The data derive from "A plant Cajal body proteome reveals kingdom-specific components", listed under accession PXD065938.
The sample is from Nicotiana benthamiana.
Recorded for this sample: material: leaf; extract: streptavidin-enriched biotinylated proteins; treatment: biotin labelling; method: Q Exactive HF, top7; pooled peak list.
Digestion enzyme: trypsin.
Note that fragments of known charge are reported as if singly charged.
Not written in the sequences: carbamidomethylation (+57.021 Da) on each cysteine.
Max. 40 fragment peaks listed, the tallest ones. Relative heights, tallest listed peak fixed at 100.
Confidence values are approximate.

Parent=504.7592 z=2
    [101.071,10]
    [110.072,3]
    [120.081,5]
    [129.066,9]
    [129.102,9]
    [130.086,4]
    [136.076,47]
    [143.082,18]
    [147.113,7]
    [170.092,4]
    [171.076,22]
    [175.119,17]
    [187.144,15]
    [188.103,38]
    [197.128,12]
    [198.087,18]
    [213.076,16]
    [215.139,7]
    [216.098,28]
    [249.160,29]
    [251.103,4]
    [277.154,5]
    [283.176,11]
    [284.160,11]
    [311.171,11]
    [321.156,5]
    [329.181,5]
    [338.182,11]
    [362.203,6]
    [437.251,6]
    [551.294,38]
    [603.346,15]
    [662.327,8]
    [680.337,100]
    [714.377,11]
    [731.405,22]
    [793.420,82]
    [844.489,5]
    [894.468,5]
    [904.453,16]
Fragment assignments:
- 175.119: y1
- 338.182: y2
- 437.251: y3
- 551.294: y4
- 680.337: y5
- 793.420: y6
- 894.468: y7
- 216.098: b2
- 329.181: b3
- 321.156: y2-NH3
- 662.327: y5-H2O
- 198.087: b2-H2O
- 311.171: b3-H2O
- 188.103: a2
- 187.144: int. TI-CO
- 197.128: int. TI-H2O
- 215.139: int. TI
- 136.076: Imm-Y
Possible identities:
- NTIENVYR, 99%
Modifications: none; Elemental formula: C43H69N13O15; Calculated monoisotopic mass: 1007.5036 Da; Precursor error: +0.2 ppm; Backbone bonds with an ion: 7 of 7; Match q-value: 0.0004